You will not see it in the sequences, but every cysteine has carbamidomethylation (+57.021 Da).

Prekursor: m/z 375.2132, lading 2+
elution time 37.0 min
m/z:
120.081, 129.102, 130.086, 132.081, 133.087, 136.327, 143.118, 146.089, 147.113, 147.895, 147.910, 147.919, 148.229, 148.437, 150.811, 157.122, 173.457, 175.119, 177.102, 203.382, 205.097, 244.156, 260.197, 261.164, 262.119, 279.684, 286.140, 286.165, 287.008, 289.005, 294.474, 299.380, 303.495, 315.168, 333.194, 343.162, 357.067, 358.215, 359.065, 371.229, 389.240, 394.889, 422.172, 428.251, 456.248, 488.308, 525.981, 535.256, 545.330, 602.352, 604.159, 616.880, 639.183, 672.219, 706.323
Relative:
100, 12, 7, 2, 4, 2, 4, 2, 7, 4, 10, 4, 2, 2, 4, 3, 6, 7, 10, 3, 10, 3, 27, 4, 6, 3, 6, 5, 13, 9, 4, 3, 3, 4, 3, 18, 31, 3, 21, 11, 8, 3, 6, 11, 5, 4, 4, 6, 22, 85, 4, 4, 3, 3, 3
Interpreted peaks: [(120.081, "immonium F"), (602.352, "y6"), (260.197, "y2"), (545.330, "y5"), (343.162, "int(GGVE)"), (129.102, "y1-H2O"), (371.229, "y3-H2O"), (205.097, "b2"), (177.102, "a2"), (389.240, "y3"), (130.086, "y1-NH3"), (147.113, "y1"), (262.119, "b3"), (286.140, "int(GVE)"), (488.308, "y4")]
Top hit: FGGVELK, 99%
Mods: none | Elemental formula: C35H56N8O10 | Precursor mass error: -0.1 ppm | Matched intensity: 60% | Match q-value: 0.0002 | Protein: Co-chaperonin GroES (groES, A0A916KN43) | Position in protein: 72-78 | Protein's organism: Dehalococcoides mccartyi

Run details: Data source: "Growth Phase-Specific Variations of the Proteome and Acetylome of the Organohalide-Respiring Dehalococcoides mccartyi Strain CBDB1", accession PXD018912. The biological source of the sample is Dehalococcoides mccartyi CBDB1. The sample: strain: CBDB1; material: cells; medium: carbonate-buffered synthetic medium with acetate, hydrogen and 1,2,3-trichlorobenzene. Proteolysis was carried out with trypsin.